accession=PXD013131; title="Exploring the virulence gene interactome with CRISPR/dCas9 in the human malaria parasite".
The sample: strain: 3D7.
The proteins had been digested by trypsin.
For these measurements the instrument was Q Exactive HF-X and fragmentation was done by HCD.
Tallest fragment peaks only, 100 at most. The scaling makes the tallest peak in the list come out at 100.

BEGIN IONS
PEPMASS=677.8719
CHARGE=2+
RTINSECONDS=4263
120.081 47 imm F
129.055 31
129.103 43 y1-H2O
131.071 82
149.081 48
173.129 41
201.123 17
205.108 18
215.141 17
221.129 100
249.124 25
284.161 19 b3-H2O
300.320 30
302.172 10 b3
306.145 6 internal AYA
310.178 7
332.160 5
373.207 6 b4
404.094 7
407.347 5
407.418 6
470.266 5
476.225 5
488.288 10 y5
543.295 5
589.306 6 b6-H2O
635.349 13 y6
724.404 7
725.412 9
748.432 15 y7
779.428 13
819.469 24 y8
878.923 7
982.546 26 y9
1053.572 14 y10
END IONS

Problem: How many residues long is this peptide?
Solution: A total of 13 residues.

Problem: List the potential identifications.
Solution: TSIAYALFGGVQK [99%]